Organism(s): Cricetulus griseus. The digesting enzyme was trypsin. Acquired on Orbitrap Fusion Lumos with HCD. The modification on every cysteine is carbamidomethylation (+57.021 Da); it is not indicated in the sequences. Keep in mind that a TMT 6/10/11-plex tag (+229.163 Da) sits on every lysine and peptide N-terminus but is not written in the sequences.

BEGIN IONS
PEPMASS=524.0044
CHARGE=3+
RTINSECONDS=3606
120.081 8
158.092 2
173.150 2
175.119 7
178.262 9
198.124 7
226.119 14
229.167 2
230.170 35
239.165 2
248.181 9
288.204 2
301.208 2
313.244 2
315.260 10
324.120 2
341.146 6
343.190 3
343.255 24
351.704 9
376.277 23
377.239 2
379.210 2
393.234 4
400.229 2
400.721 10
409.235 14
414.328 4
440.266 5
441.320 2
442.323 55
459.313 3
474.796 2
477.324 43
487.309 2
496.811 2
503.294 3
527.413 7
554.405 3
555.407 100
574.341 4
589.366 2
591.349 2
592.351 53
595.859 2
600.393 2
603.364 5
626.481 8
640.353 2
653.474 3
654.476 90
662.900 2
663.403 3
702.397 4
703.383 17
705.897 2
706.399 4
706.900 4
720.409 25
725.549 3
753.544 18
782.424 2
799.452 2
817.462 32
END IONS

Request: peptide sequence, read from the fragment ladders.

Precursor record: m/z 524.0044 | charge 3+ | neutral mass 1568.991 Da.

Stepping through the y ions from the C-terminus, beginning from water plus a proton (19.018):
y1 376.277: +357.259 = K(+229.16)
y2 477.324: +101.047 = T
y3 592.351: +115.027 = D
y4 720.409: +128.058 = Q
y5 817.462: +97.053 = P
Step from the last y ion to MH+: 752.54 = residues not identified by this step

Stepping through the b ions from the N-terminus, beginning from a proton (1.007):
b1 343.255: +342.248 = L/I with the terminal +229.16
b2 442.323: +99.068 = V
b3 555.407: +113.084 = L/I
b4 654.476: +99.069 = V
b5 753.544: +99.068 = V

The assignment is IVIVVPQDTK, and calculation gives its mass as 1568.991 Da. The masses do not tell L from I, so that choice is not read from the ladders.

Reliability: high
What each peak is:
555.41  b3+
654.48  b4+
442.32  b2+
592.35  y3+
477.32  y2+
230.17  cleaved tag
817.46  y5+
720.41  y4+
343.26  b1+
376.28  y1+
753.54  b5+
703.38  y4-NH3+
226.12  int. PQ
409.24  y5++
400.72  y5-NH3++
315.26  a1+
351.70  y4-H2O++
626.48  a4+
527.41  a3+
198.12  int. PQ-CO
341.15  int. PQD
574.34  y3-H2O+
414.33  a2+
702.40  y4-H2O+
725.55  a5+
459.31  y2-H2O+
799.45  y5-H2O+
239.17  y2++
400.23  y5-H2O++